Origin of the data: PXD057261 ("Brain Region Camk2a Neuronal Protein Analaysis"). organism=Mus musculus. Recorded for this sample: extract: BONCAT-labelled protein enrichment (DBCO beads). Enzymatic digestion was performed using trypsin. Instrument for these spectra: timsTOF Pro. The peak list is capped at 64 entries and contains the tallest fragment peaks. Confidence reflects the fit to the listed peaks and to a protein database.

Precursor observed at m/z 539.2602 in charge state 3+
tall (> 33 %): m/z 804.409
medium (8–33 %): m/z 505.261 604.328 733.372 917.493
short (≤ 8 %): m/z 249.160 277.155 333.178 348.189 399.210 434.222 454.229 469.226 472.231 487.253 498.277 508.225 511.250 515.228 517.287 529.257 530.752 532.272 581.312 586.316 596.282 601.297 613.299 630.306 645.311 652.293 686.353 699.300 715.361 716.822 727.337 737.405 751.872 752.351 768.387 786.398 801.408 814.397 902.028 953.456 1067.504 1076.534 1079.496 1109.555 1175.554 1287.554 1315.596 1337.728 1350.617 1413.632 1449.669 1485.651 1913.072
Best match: LAQENGW(+15.99)GVM(+15.99)VSHR
Confidence in the match: 40%
Lower-ranked matches: none
Assignments: 399.210 y3, 498.277 y4, 530.752 y9²⁺, 581.312 y5-CH4SO, 613.299 b6, 645.311 y5, 652.293 y11²⁺, 737.405 y7-CH4SO, 801.408 y7, 953.456 b9-H2O, 1287.554 b12-NH3, 1413.632 y12-H2O, 1485.651 y13-NH3